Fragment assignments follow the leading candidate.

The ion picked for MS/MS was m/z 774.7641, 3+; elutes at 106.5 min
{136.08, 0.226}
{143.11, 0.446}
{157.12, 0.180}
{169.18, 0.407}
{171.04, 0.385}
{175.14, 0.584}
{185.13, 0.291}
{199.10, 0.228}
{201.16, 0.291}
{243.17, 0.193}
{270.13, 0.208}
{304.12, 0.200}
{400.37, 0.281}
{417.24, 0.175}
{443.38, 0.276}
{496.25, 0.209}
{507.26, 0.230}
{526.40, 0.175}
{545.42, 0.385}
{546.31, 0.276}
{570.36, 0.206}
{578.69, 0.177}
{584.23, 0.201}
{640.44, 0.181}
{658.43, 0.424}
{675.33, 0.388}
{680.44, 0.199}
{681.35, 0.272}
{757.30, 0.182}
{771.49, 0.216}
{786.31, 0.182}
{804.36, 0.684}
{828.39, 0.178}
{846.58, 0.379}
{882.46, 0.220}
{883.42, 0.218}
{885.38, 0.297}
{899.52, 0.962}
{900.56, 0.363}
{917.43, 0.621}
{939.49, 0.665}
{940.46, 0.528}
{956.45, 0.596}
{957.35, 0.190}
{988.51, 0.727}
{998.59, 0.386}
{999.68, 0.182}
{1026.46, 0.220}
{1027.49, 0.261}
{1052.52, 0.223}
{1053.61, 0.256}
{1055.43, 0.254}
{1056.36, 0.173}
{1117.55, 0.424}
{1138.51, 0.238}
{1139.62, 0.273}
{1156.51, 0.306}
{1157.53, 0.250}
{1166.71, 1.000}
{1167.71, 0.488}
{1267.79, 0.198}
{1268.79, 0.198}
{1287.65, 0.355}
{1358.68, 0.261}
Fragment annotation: 175.14 -> y1 | 545.42 -> y5 | 658.43 -> y6 | 771.49 -> y7 | 899.52 -> y9 | 998.59 -> y10 | 1166.71 -> y12 | 584.23 -> y12^2+ | 1267.79 -> y13 | 757.30 -> b7 | 828.39 -> b8 | 885.38 -> b9 | 443.38 -> b9^2+ | 956.45 -> b10 | 1055.43 -> b11 | 1156.51 -> b12 | 578.69 -> b12^2+ | 157.12 -> y1-H2O | 640.44 -> y6-H2O | 882.46 -> y9-NH3 | 1138.51 -> b12-H2O | 1027.49 -> a11 | 900.56 -> y9 isotope | 957.35 -> b10 isotope | 999.68 -> y10 isotope | 1056.36 -> b11 isotope | 1157.53 -> b12 isotope | 1167.71 -> y12 isotope | 1268.79 -> y13 isotope
Best match: ERADDIGAGAVTPAVGALLSVLAR
Conf.: 0.99
Modified residues: none
Precursor mass error: +0.1 ppm
Bond coverage: 12 of 23
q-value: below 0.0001
Protein match: Putative O-methyltransferase MSMEG_5073/MSMEI_4947 (MSMEG_5073, A0R2D5)
Position in protein: 27-50
Measured neutral mass: 2321.270 Da

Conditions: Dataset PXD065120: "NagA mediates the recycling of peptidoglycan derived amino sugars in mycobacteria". The material is from Mycolicibacterium smegmatis. Sample conditions: material: whole cells; medium: Middlebrook 7H9; time: mid-exponential phase (OD600 0.8); genotype: nagA deletion mutant. Digestion: trypsin. The measurements were made on Orbitrap Fusion. MS2 resolution: low (0.5 m/z tolerance).